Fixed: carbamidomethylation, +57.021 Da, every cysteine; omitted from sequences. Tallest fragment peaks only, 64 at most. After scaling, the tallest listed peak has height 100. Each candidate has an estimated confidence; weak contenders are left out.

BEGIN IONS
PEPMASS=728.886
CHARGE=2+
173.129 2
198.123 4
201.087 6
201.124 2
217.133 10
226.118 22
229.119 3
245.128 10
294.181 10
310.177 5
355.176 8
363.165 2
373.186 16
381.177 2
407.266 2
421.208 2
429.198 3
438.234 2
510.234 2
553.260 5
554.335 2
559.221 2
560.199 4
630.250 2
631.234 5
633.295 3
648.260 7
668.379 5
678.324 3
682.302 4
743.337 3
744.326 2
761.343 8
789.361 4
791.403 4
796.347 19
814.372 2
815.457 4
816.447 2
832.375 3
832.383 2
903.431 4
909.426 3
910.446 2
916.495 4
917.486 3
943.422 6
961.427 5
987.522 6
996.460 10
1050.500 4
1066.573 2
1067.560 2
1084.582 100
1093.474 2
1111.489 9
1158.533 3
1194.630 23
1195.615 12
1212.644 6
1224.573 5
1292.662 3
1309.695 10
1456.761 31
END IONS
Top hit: FPQPATFNFLFK (confidence 0.99)
Mods: none
Molecular formula: C74H101N15O16
Matched intensity: 65%
Backbone bonds with an ion: 9 of 11
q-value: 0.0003
Protein: Spermatogenesis-associated protein 20-like TRX domain-containing protein (NEMVEDRAFT_v1g171824, A7SLB5)
Residues: 217-228
Neutral mass: 1455.757 Da
Ion assignments: 1084.582 = y9; 1456.761 = parent; 1194.630 = y10-H2O; 226.118 = internal PQ; 373.186 = b3; 1195.615 = y10-NH3; 245.128 = b2; 1309.695 = y11; 217.133 = a2; 294.181 = y2; 355.176 = b3-H2O; 1212.644 = y10; 987.522 = y8; 668.379 = y5; 903.431 = b8; 198.123 = internal PQ-CO; 916.495 = y7; 1050.500 = b9; 1292.662 = b11-H2O; 678.324 = internal PATFNF; 554.335 = y4; 407.266 = y3; 510.234 = internal TFNF; 363.165 = internal TFN; 1067.560 = y9-NH3; 1066.573 = y9-H2O

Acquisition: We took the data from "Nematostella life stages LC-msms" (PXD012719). Sample species: Nematostella vectensis. The sample was digested using trypsin. For these measurements the instrument was Q Exactive. Processing: isotope clusters collapsed and converted to charge 1; other peaks left as measured.